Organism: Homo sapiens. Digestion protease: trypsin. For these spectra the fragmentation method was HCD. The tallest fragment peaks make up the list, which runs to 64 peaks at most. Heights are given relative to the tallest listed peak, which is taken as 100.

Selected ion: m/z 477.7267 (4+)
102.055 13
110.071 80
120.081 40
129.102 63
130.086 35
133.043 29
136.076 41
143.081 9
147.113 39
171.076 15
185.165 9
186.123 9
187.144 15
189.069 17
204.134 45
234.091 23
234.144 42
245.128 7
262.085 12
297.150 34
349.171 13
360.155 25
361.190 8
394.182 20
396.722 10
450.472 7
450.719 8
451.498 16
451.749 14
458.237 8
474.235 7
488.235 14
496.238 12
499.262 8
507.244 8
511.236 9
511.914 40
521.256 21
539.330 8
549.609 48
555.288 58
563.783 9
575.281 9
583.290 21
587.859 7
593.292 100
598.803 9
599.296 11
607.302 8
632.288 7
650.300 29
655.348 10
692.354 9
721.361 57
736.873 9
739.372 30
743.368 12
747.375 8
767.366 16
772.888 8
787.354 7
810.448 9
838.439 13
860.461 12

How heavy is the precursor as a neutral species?
Mass (neutral) 1906.878 Da, computed as (m/z − 1.00728) × 4.

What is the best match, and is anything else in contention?
C[Carbamidomethyl]TLAARVDSFHESTEGK
Conf.: secure, 99%

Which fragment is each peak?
{"imm(E)": 102.055, "imm(H)": 110.071, "imm(F)": 120.081, "y1-H2O": 129.102, "y1-NH3": 130.086, "a1": 133.043, "y1": 147.113, "y2-H2O": 186.123, "y2": 204.134, "a2": 234.091, "b2": 262.085, "y7²⁺": 394.182, "int. RVDS": 458.237, "y13³⁺": 488.235, "y9²⁺": 511.236, "y14³⁺": 511.914, "y5": 521.256, "y15³⁺": 549.609, "y16³⁺": 583.290, "y6-H2O": 632.288, "y6": 650.300, "y14²⁺": 767.366, "y7": 787.354}